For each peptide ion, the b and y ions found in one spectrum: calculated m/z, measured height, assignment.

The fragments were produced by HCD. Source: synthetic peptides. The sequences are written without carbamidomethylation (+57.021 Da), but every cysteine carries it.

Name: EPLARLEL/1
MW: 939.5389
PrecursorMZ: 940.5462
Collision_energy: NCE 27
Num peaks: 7
374.2286 10 y3
567.3250 60 b5
601.3668 20 y5
680.4090 50 b6
714.4509 30 y6
809.4516 170 b7
811.5036 999 y7

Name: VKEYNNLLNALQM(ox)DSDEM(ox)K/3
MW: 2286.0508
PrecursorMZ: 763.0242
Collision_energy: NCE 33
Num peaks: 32
147.1128 180 y1
228.1707 220 b2
294.1482 460 y2
357.2133 130 b3
374.6848 170 b6²⁺
423.1908 210 y3
431.2269 230 b7²⁺
444.1597 60 y7²⁺
487.7689 90 b8²⁺
508.1890 170 y8²⁺
520.2766 100 b4
538.2177 270 y4
544.7904 290 b9²⁺
564.7310 130 y9²⁺
580.3090 689 b10²⁺
600.2496 50 y10²⁺
625.2498 579 y5
636.8510 20 b11²⁺
740.2767 799 y6
748.3624 549 b6
827.3766 60 y14²⁺
861.4465 819 b7
887.3121 999 y7
974.5306 420 b8
1015.3707 619 y8
1030.4509 20 y17²⁺
1088.5735 290 b9
1128.4547 270 y9
1159.6106 579 b10
1199.4918 120 y10
1272.6947 140 b11
1313.5348 160 y11

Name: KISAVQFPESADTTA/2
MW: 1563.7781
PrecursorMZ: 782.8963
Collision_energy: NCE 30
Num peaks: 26
191.1026 649 y2
242.1863 80 b2
292.1503 110 y3
329.2183 80 b3
387.7291 10 b7²⁺
400.2554 100 b4
407.1772 20 y4
436.2554 20 b8²⁺
478.2144 20 y5
499.3239 420 b5
500.7767 20 b9²⁺
544.2928 30 b10²⁺
579.8113 20 b11²⁺
627.3824 440 b6
637.3248 50 b12²⁺
687.8486 90 b13²⁺
774.4509 999 b7
791.3417 549 y8
871.5036 30 b8
938.4102 170 y9
1000.5462 210 b9
1066.4688 20 y10
1087.5782 110 b10
1158.6154 180 b11
1273.6423 190 b12
1374.6899 60 b13

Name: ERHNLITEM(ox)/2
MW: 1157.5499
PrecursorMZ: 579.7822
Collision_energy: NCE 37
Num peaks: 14
166.0532 999 y1
269.1300 380 b4²⁺
286.1510 130 b2
295.0958 130 y2
325.6721 320 b5²⁺
382.2141 50 b6²⁺
396.1435 120 y3
423.2099 110 b3
432.7379 40 b7²⁺
537.2528 380 b4
650.3369 729 b5
763.4210 390 b6
864.4686 120 b7
993.5112 150 b8

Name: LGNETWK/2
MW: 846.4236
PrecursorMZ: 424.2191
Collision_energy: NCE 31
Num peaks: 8
147.1128 100 y1
171.1128 150 b2
285.1557 20 b3
333.1921 300 y2
434.2398 180 y3
563.2824 80 y4
677.3253 240 y5
734.3468 999 y6

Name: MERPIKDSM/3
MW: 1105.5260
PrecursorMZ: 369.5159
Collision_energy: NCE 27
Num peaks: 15
150.0583 130 y1
237.0903 90 y2
261.0904 10 b2
345.6782 20 y6²⁺
352.1173 10 y3
417.1915 20 b3
423.7287 180 y7²⁺
435.7287 40 b7²⁺
479.2448 240 b8²⁺
480.2122 60 y4
488.2500 999 y8²⁺
593.2963 10 y5
627.3283 20 b5
690.3491 60 y6
755.4233 20 b6

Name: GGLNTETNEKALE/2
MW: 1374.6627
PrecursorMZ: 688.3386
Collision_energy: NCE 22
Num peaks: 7
148.0604 285 y1
261.1445 285 y2
558.2700 571 b11²⁺
614.8120 999 b12²⁺
804.4098 285 y7
933.4524 143 y8
1115.5327 285 b11

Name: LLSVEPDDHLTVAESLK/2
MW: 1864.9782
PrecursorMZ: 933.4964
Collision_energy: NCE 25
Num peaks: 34
147.1128 50 y1
227.1754 130 b2
260.1969 30 y2
314.2074 150 b3
347.2289 100 y3
413.2758 50 b4
476.2715 40 y4
542.3184 190 b5
547.3086 110 y5
556.8010 30 y10²⁺
646.3770 30 y6
662.8408 500 y12²⁺
727.3621 170 y13²⁺
747.4247 110 y7
760.3856 20 b14²⁺
776.8963 170 y14²⁺
820.4123 589 y15²⁺
860.5088 40 y8
869.4251 40 b8
876.9543 80 y16²⁺
997.5677 90 y9
1006.4840 40 b9
1112.5946 60 y10
1119.5681 50 b10
1220.6157 20 b11
1227.6216 30 y11
1319.6842 50 b12
1324.6743 999 y12
1390.7213 30 b13
1453.7169 220 y13
1519.7639 60 b14
1552.7853 40 y14
1606.7959 20 b15
1639.8174 70 y15